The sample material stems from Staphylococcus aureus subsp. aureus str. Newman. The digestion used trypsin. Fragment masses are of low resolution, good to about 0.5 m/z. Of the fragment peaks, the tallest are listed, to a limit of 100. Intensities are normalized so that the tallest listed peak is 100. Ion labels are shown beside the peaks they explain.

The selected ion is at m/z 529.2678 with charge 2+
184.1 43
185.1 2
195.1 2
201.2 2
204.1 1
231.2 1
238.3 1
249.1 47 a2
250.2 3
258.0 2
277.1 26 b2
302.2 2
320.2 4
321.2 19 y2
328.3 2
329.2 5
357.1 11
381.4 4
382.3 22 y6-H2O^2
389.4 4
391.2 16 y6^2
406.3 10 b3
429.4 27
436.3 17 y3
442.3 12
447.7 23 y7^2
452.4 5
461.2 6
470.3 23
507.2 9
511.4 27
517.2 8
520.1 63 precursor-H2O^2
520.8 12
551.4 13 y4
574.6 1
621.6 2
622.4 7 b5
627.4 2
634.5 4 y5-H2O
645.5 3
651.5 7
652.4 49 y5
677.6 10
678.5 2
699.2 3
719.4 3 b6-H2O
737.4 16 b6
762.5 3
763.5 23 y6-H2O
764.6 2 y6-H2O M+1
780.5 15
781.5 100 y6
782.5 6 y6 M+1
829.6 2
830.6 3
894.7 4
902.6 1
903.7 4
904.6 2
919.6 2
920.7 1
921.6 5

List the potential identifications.
YLETDDR[Label:13C(6)15N(4)]K[Label:13C(6)15N(2)]
Reliability: almost certain, 99%
Alternative assignments: none found